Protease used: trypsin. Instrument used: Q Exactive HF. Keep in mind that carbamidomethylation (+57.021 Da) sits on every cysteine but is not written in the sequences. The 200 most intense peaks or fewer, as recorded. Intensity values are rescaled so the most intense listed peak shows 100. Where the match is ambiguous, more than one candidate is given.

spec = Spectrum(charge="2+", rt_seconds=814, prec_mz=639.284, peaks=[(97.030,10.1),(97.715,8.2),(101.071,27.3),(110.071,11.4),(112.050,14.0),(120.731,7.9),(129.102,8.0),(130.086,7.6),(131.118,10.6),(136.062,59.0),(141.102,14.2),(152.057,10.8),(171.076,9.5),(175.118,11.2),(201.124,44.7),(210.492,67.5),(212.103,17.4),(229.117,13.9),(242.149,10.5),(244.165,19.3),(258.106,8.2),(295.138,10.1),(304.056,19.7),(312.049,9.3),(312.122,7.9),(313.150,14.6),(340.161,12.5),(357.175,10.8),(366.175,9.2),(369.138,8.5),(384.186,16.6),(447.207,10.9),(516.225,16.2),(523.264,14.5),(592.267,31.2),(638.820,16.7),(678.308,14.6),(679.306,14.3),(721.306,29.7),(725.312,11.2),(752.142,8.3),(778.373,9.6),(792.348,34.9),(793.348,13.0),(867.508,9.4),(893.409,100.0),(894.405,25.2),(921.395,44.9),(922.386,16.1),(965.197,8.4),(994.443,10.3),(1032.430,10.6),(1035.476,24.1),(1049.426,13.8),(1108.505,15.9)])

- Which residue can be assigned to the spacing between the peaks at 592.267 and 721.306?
  With a residue mass of 129.043, glutamate (E) matches the gap of 129.039.

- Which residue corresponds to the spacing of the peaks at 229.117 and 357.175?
  Observed difference: 128.058. Matching residue: glutamine (Q). Residue mass: 128.059.

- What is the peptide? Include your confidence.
  #1 DLQEAESNSER | 0.99

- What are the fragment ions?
  y1 (175.12), y5 (592.27), y6 (721.31), y7 (792.35), y8 (921.40), b2 (229.12), b3 (357.18), y9-H2O++ (516.23), a2 (201.12), imm(Q) (101.07), y7 M+1 (793.35)

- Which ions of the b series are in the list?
  b2 and b3.